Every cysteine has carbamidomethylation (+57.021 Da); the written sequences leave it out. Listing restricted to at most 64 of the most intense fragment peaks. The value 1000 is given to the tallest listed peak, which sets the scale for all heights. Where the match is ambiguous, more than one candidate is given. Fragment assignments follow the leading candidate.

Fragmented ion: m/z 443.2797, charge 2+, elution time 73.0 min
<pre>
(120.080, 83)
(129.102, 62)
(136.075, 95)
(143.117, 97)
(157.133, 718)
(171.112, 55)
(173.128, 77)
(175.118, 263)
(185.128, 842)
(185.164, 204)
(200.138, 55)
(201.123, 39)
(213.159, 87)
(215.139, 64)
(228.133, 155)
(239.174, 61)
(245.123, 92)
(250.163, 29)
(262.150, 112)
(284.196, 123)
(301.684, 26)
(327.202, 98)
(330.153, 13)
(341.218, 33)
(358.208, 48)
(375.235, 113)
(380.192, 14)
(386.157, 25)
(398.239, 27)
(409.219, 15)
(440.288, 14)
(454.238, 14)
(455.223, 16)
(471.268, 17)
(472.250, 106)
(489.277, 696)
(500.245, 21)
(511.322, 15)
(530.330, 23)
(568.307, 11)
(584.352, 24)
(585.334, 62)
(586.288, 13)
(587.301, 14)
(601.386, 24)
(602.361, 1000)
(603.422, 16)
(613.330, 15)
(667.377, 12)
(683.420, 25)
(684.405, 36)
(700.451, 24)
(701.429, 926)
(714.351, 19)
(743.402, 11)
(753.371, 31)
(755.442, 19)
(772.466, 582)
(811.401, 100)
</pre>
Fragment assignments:
y1 +R: 175.118
y2 +S: 262.150
y3 +L: 375.235
y4 +N: 489.277
y5 +L: 602.361
y5^2: 301.684
y6 +V: 701.429
y7 +A: 772.466
b2 +LA: 185.128
b3 +V: 284.196
b5 +LN: 511.322
y2-NH3: 245.123
y3-NH3: 358.208
y4-H2O: 471.268
y4-NH3: 472.250
y5-H2O: 584.352
y5-NH3: 585.334
y6-H2O: 683.420
y6-NH3: 684.405
y7-NH3: 755.442
a2: 157.133
internal AV-CO: 143.117
internal AV: 171.112
internal LS-CO: 173.128
internal VL-CO: 185.164
internal LN-CO: 200.138
internal LS: 201.123
internal VL: 213.159
internal LN: 228.133
internal VLN: 327.202
internal LNL: 341.218
internal AVLN: 398.239
internal VLNL: 440.288
Best match: LAVLNLSR (confident, 99%)
Elemental formula: C39H72N12O11
Calculated monoisotopic mass: 884.5444 Da
Error: +0.6 ppm
Bonds covered: 7 of 7
Cleavage: one end was not made by the enzyme
Order not fixed by the main ion series: none

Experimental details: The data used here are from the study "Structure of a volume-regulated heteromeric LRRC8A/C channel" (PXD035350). The study's record names Homo sapiens and Mus musculus. The digesting enzyme was trypsin. Acquired on Orbitrap Exploris 480.